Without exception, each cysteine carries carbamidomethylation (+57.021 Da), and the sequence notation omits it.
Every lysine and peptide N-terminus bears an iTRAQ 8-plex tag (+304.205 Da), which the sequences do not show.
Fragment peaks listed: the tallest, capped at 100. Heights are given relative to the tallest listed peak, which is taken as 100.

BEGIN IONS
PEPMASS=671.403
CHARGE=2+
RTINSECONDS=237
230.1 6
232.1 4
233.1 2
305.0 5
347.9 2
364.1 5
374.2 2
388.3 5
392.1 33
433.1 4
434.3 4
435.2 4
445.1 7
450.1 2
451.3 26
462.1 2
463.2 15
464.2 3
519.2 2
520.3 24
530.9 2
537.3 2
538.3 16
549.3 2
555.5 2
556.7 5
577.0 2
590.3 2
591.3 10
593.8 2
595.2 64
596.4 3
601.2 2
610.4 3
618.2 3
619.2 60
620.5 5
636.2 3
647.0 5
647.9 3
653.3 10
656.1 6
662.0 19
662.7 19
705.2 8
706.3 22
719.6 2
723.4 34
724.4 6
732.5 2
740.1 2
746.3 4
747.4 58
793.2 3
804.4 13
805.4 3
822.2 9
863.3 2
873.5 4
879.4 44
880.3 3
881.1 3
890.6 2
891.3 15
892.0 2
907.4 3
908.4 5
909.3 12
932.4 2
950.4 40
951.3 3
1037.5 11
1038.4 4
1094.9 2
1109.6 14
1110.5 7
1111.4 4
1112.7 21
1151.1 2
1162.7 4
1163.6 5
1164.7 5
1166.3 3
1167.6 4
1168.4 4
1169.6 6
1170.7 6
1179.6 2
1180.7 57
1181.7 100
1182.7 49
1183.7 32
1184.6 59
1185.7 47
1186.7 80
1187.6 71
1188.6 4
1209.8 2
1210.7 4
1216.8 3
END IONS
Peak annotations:
595.2 y3
619.2 b4
747.4 b5
879.4 y6
950.4 y7
723.4 y4
392.1 b1
451.3 y1
520.3 b3
706.3 y4-NH3
538.3 y2
463.2 b2
891.3 b7
804.4 b6
591.3 a4
822.2 y5
445.1 b2-H2O
724.4 y4 iso1
364.1 a1
873.5 b7-H2O
464.2 b2 iso1
596.4 y3 iso1
880.3 y6 iso1
951.3 y7 iso1
932.4 y7-H2O
601.2 b4-H2O
Assignment: SAGVQGSK
Certainty: 99%
Alternatives: none
Modifications: only the fixed ones
Bond coverage: 7 of 7
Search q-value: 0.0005
Protein match: Large ribosomal subunit protein eL24B (RPL24B, P24000)
Protein positions: 130-137
Taxon: Saccharomyces cerevisiae
Observed mass: 1340.791 Da

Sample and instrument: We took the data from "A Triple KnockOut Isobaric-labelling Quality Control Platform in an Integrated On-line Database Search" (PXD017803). Organism: Saccharomyces cerevisiae. The sample was digested using trypsin. The data were collected using CID fragmentation. Expect fragment mass errors of up to 0.5 m/z.